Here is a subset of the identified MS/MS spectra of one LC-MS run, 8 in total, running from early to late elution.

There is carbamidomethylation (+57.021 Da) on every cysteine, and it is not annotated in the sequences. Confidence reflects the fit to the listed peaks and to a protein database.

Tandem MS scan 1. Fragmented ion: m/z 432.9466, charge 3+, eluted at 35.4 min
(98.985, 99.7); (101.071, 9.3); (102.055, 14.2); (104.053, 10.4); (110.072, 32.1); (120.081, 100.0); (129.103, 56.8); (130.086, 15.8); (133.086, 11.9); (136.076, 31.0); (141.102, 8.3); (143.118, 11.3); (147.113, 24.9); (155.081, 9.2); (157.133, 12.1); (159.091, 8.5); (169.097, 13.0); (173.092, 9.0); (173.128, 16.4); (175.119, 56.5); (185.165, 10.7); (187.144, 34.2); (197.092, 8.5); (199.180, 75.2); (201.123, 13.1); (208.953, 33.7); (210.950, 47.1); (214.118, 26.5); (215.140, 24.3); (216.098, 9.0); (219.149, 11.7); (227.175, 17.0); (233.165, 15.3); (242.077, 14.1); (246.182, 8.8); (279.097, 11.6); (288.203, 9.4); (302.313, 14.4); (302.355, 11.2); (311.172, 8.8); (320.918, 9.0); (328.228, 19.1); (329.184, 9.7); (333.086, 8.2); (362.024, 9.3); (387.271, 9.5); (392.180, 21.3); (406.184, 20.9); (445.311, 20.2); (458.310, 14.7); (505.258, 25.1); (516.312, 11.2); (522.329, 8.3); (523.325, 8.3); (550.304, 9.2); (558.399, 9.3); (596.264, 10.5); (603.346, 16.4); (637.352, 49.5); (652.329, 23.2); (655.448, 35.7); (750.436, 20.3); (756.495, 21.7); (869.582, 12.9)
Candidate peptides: {"VNTLITPLGLKK": "90%"}
Mods: none; Theoretical neutral mass: 1295.8177 Da
Interpreted peaks: 129.103 = y(1)-H2O, 130.086 = y(1)-NH3, 147.113 = y(1), 197.092 = b(2)-NH3, 214.118 = b(2), 328.228 = y(6)(2+), 445.311 = y(4), 523.325 = b(5)-H2O, 558.399 = y(5), 655.448 = y(6), 756.495 = y(7), 869.582 = y(8)

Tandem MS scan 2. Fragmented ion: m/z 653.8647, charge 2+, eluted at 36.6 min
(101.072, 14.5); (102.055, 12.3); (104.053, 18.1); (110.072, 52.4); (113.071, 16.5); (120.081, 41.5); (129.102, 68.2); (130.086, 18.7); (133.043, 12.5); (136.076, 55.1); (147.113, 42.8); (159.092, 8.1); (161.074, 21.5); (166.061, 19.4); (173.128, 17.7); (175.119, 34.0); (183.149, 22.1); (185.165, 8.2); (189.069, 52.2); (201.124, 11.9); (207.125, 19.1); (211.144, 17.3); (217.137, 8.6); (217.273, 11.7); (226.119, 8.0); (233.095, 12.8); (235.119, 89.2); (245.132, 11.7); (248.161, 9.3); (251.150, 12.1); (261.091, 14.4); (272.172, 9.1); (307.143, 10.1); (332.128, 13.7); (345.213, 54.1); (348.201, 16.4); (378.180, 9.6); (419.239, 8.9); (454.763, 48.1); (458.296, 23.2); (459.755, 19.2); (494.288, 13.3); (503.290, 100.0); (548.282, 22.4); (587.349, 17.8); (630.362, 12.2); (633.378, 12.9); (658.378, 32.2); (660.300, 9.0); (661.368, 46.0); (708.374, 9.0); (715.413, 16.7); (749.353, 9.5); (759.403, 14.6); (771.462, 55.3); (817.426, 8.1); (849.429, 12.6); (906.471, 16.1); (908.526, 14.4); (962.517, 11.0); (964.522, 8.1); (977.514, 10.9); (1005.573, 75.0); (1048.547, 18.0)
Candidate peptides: {"GMIPHLAELPTK": "99%"}
Mods: none; Theoretical neutral mass: 1305.7115 Da
Interpreted peaks: 102.055 = E immonium, 104.053 = M immonium, 110.072 = H immonium, 129.102 = y(1)-H2O, 130.086 = y(1)-NH3, 147.113 = y(1), 161.074 = a(2), 183.149 = internal IP-CO, 189.069 = b(2), 207.125 = internal PH-CO, 211.144 = internal IP, 217.137 = internal MI-CO, 235.119 = internal PH, 245.132 = internal MI, 248.161 = y(2), 251.150 = internal HL, 345.213 = y(3), 348.201 = internal IPH, 419.239 = internal PHLA, 454.763 = y(8)(2+), 458.296 = y(4), 494.288 = y(9)-H2O(2+), 503.290 = y(9)(2+), 548.282 = internal PHLAE, 658.378 = y(6), 661.368 = internal PHLAEL, 771.462 = y(7), 849.429 = b(8), 908.526 = y(8), 962.517 = b(9), 1005.573 = y(9)

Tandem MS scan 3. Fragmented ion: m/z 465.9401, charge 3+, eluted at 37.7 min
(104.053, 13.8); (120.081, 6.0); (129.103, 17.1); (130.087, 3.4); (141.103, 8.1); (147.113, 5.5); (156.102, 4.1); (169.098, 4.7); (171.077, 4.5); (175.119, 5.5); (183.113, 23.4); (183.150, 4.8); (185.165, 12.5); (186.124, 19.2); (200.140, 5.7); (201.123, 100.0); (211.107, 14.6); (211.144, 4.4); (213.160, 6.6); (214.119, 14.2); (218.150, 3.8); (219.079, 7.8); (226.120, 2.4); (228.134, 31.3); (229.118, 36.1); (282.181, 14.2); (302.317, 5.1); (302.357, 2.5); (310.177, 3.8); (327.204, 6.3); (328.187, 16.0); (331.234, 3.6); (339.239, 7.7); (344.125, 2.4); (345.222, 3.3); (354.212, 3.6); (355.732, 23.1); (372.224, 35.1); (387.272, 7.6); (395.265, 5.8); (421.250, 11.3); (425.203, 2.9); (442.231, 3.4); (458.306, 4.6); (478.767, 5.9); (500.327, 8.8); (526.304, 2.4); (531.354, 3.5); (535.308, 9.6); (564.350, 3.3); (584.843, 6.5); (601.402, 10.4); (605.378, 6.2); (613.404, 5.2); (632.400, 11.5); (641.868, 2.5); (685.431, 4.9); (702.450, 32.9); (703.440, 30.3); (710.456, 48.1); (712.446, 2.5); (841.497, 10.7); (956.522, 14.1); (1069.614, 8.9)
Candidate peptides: {"LNVLDMPIKPGAK": "99%"}
Mods: none; Theoretical neutral mass: 1394.7956 Da
Interpreted peaks: 104.053 = M immonium, 129.103 = y(1)-H2O, 130.087 = y(1)-NH3, 147.113 = y(1), 183.150 = internal PI-CO, 185.165 = internal VL-CO, 186.124 = internal NV-CO, 200.140 = a(2), 201.123 = y(2)-NH3, 211.107 = b(2)-NH3, 211.144 = internal PI, 213.160 = internal VL, 214.119 = internal NV, 218.150 = y(2), 226.120 = internal PGA, 228.134 = b(2), 310.177 = b(3)-NH3, 327.204 = b(3), 339.239 = internal PIK, 344.125 = internal DMP, 354.212 = y(4)-H2O, 355.732 = y(7)(2+), 372.224 = y(4), 421.250 = y(8)(2+), 442.231 = internal NVLD, 478.767 = y(9)(2+), 526.304 = y(10)-H2O(2+), 535.308 = y(10)(2+), 564.350 = internal PIKPGA, 584.843 = y(11)(2+), 613.404 = y(6), 641.868 = y(12)(2+), 710.456 = y(7), 841.497 = y(8), 956.522 = y(9), 1069.614 = y(10)
Another precursor seems to contribute: EVVFLVAR/2 at m/z 466.78, with 175.119 = y(1), 229.118 = b(2), 328.187 = b(3), 345.222 = y(3), 458.306 = y(4), 605.378 = y(5)

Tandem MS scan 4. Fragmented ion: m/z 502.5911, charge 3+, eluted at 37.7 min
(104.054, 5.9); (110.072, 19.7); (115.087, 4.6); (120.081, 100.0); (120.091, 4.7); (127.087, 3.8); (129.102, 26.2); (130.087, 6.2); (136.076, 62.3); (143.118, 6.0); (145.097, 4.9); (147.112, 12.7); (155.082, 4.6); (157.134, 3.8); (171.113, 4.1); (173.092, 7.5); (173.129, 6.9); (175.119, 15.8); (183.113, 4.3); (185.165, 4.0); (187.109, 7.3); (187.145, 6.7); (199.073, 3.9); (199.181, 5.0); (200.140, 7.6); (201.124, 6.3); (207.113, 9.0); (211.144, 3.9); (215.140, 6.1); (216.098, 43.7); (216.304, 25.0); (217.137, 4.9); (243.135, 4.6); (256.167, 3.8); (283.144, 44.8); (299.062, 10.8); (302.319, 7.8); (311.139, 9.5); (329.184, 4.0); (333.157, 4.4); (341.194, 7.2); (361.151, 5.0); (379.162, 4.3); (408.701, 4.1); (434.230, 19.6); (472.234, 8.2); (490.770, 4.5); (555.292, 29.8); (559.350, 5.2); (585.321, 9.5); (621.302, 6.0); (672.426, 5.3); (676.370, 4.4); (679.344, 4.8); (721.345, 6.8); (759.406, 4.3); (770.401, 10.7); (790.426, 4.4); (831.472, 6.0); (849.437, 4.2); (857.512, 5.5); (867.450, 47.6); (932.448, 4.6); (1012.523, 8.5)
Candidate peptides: {"FYTNLPGQLMGHK": "99%"}
Mods: none; Theoretical neutral mass: 1504.7497 Da
Interpreted peaks: 104.054 = M immonium, 110.072 = H immonium, 120.081 = F immonium, 127.087 = internal PG-CO, 129.102 = y(1)-H2O, 130.087 = y(1)-NH3, 136.076 = Y immonium, 147.112 = y(1), 155.082 = internal PG, 211.144 = internal LP, 216.098 = internal TN, 283.144 = a(2), 311.139 = b(2), 329.184 = internal TNL, 341.194 = y(3), 361.151 = internal YTN-H2O, 379.162 = internal YTN, 434.230 = y(8)(2+), 472.234 = y(4), 490.770 = y(9)(2+), 585.321 = y(5), 621.302 = b(5)-H2O, 770.401 = y(7), 867.450 = y(8)

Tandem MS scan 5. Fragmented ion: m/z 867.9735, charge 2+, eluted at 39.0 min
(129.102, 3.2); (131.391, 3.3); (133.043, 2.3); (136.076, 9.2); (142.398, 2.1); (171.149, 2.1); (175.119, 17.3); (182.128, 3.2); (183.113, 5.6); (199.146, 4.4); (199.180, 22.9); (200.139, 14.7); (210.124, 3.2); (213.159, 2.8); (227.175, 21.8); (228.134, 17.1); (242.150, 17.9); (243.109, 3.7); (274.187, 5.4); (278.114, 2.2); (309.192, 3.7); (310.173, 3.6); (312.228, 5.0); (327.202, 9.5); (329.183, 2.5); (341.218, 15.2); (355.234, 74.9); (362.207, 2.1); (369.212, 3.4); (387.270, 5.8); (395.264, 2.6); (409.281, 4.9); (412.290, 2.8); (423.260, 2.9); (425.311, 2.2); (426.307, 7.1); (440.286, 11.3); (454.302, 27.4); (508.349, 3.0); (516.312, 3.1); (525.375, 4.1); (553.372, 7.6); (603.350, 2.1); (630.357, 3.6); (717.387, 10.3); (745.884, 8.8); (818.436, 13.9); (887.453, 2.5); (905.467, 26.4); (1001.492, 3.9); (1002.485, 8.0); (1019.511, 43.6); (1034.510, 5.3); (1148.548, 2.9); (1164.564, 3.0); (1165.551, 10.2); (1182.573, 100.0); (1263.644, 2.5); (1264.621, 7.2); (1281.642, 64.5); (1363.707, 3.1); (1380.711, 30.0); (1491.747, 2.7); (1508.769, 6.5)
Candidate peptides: {"ILQVVYNSTSNELVR": "99%"}
Mods: none; Theoretical neutral mass: 1733.9312 Da
Interpreted peaks: 136.076 = Y immonium, 175.119 = y(1), 199.180 = a(2), 200.139 = internal QV-CO, 213.159 = internal LV, 227.175 = b(2), 228.134 = internal QV, 242.150 = internal LQ, 274.187 = y(2), 278.114 = internal YN, 327.202 = internal QVV, 341.218 = internal LQV, 355.234 = b(3), 362.207 = internal VVY, 387.270 = y(3), 426.307 = a(4), 440.286 = internal LQVV, 454.302 = b(4), 516.312 = y(4), 525.375 = a(5), 553.372 = b(5), 630.357 = y(5), 717.387 = y(6), 745.884 = y(13)-H2O(2+), 818.436 = y(7), 887.453 = y(8)-H2O, 905.467 = y(8), 1001.492 = y(9)-H2O, 1002.485 = y(9)-NH3, 1019.511 = y(9), 1164.564 = y(10)-H2O, 1165.551 = y(10)-NH3, 1182.573 = y(10), 1264.621 = y(11)-NH3, 1281.642 = y(11), 1380.711 = y(12), 1491.747 = y(13)-NH3, 1508.769 = y(13)

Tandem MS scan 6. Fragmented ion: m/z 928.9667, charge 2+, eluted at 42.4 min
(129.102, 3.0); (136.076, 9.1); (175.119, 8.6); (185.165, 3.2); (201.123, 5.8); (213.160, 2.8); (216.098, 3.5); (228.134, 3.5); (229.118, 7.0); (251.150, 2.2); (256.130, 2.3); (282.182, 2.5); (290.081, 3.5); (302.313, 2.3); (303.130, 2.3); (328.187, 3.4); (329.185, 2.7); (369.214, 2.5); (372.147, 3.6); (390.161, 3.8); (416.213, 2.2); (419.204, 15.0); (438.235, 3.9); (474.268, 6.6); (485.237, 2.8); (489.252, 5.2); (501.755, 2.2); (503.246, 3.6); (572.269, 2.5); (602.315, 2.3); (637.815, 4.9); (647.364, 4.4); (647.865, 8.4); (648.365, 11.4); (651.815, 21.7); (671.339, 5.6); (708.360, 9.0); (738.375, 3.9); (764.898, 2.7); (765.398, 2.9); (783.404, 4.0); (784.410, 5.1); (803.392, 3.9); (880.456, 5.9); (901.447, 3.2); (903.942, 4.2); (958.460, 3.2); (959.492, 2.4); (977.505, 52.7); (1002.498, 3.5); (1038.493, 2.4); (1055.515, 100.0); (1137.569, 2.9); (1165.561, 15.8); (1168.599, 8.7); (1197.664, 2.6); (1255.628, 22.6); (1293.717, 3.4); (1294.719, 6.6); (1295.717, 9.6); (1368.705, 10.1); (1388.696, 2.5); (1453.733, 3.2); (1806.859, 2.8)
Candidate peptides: {"VSSSQLSIPGYSTEFVR": "90%"}
Mods: none; Theoretical neutral mass: 1855.9316 Da
Interpreted peaks: 136.076 = Y immonium, 175.119 = y(1), 256.130 = b(3)-H2O, 303.130 = internal SSQ, 390.161 = internal SSSQ, 416.213 = internal SSQL, 602.315 = b(6), 671.339 = b(7)-H2O, 738.375 = y(6), 783.404 = y(14)-H2O(2+), 784.410 = b(8)-H2O, 901.447 = y(7), 958.460 = y(8), 1038.493 = y(9)-NH3, 1055.515 = y(9), 1168.599 = y(10), 1255.628 = y(11), 1368.705 = y(12)

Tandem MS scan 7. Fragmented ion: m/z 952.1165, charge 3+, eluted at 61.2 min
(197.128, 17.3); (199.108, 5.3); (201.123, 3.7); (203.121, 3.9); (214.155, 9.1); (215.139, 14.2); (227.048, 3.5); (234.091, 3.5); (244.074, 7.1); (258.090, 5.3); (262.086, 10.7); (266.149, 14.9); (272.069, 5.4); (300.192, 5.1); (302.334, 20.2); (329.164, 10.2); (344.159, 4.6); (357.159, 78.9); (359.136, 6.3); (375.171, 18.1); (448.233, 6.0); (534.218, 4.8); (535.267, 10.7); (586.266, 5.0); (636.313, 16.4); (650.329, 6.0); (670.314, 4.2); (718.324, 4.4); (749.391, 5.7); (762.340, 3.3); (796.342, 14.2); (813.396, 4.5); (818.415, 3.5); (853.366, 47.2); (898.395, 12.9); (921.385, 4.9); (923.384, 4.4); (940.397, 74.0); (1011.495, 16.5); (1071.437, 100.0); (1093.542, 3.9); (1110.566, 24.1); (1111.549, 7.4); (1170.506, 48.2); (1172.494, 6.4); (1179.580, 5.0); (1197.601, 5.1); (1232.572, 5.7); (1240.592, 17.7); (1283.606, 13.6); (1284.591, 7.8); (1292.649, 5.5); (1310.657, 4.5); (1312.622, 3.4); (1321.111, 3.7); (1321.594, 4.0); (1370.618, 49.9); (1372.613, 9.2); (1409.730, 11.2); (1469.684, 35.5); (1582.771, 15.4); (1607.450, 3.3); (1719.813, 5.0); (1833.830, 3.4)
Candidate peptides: {"LTCPTYGDLNHLVSLVMSGCTSCLR": "99%"}
Mods: only the fixed ones; Theoretical neutral mass: 2853.3282 Da
Interpreted peaks: 197.128 = b(2)-H2O, 199.108 = internal PT, 201.123 = internal SL, 215.139 = b(2), 234.091 = internal TC-CO, 244.074 = internal TC-H2O, 258.090 = internal CP, 262.086 = internal TC, 300.192 = internal LVS, 357.159 = b(3)-H2O, 359.136 = internal TCP, 375.171 = b(3), 448.233 = y(3), 534.218 = internal PTYGD, 535.267 = y(4), 636.313 = y(5), 718.324 = b(6)-H2O, 796.342 = y(6), 853.366 = y(7), 940.397 = y(8), 1071.437 = y(9), 1170.506 = y(10), 1240.592 = y(22)(2+), 1283.606 = y(11), 1370.618 = y(12), 1469.684 = y(13), 1582.771 = y(14), 1719.813 = y(15)

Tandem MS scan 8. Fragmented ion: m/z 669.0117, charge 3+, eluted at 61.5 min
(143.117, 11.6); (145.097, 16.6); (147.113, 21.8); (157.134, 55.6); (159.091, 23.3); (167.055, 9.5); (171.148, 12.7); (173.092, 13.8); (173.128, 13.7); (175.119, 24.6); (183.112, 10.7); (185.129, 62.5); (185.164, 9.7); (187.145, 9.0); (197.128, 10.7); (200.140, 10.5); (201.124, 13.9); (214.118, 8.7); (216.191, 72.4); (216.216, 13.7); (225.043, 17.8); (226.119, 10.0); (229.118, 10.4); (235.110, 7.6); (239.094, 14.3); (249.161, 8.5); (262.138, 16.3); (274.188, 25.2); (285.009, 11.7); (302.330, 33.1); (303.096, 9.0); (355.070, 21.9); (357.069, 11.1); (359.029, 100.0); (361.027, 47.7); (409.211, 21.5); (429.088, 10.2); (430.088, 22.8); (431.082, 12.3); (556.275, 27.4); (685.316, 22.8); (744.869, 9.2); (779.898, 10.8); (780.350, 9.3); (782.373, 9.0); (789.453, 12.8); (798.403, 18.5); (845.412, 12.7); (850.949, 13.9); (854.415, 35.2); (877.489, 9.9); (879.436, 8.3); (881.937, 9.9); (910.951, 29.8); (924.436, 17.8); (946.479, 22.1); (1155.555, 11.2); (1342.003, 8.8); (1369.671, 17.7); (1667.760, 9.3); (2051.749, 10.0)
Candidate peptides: {"IAIGSGHTIEEVLEFFDK": "99%"}
Mods: none; Theoretical neutral mass: 2004.0204 Da
Interpreted peaks: 147.113 = y(1), 157.134 = a(2), 185.129 = b(2), 262.138 = y(2), 409.211 = y(3), 556.275 = y(4), 685.316 = y(5), 744.869 = y(12)-H2O(2+), 782.373 = y(13)(2+), 798.403 = y(6), 845.412 = y(15)-H2O(2+), 854.415 = y(15)(2+), 910.951 = y(16)(2+), 946.479 = y(17)(2+), 1155.555 = y(9), 1369.671 = y(11)

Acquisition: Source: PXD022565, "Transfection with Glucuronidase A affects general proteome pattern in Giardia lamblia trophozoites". The sample was sourced from Giardia duodenalis assemblage B. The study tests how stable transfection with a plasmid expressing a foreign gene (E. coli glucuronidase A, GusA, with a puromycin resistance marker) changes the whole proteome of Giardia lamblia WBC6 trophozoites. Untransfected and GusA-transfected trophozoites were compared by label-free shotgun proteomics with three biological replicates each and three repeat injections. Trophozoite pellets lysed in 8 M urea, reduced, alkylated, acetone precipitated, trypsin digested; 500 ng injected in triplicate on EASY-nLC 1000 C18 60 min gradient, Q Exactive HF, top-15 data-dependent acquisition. Conditions of this sample: strain: WBC6; material: trophozoites; genotype: wild type (untransfected); medium: modified TYI-S-33. Protein cleavage by trypsin. Which instrument and fragmentation? Q Exactive HF and HCD.